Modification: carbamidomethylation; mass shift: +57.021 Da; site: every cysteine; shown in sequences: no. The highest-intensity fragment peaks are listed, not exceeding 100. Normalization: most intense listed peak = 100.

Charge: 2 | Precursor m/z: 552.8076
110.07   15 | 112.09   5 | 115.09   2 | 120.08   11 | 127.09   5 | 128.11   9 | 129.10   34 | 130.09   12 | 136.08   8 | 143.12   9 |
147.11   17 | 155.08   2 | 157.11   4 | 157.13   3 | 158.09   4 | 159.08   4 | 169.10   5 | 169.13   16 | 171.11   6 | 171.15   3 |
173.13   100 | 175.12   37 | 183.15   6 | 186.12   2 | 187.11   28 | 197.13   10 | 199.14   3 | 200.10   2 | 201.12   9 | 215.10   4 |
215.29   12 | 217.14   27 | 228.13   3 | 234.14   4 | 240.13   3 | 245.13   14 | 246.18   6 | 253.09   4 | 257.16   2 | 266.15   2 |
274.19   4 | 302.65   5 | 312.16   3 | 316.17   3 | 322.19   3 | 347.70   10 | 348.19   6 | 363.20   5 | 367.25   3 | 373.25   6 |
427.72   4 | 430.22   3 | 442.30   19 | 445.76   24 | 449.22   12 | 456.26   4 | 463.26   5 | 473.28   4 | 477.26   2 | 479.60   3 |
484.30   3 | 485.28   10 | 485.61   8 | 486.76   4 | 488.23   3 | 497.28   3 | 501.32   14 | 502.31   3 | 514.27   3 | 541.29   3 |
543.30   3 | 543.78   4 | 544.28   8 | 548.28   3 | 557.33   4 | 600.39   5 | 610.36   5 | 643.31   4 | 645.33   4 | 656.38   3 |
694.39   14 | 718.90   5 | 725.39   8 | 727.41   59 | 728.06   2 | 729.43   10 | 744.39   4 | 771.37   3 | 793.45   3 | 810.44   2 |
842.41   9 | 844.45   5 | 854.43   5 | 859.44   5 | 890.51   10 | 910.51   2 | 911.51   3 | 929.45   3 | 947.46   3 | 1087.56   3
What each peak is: y1 +K (147.11), y2 +V (246.18), y4 +PV (442.30), y5 +D (557.33), y6 +H (694.39), y6++ (347.70), y7 +V (793.45), y8 +P (890.51), y8++ (445.76), b2 +DV (215.10), b3 +P (312.16), b5 +VH (548.28), b8 +DPV (859.44), b8++ (430.22), y1-H2O (129.10), y1-NH3 (130.09), a2 (187.11), internal PVHD (449.22), internal PVHDPV (645.33), immonium H (110.07)
Best match: DVPVHDPVVK (firm, 99%)
Mods: none | Formula: C50H81N13O15 | Monoisotopic mass: 1103.5975 Da | Error: +2.8 ppm | Intensity explained: 28% | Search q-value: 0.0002 | Source protein: Cysteine proteinase inhibitor (LOC100826431, A0A0Q3FZP8) | Position in protein: 152-161 | Protein's organism: Brachypodium distachyon
Probable co-eluting peptide: SIPIRKDDEVQVVR (3+), giving y1 (175.12), b2 (201.12), y2 (274.19), y3 (373.25), y4 (501.32), y6 (729.43), y7 (844.45)

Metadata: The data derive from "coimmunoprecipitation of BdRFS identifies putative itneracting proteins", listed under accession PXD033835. Taxon: Brachypodium distachyon. Sample conditions: material: leaf; health: healthy; extract: co-immunoprecipitation eluate, in-gel trypsin digest. Peptides were produced with trypsin as the protease. The instrument was Q Exactive HF, and the fragmentation method was HCD.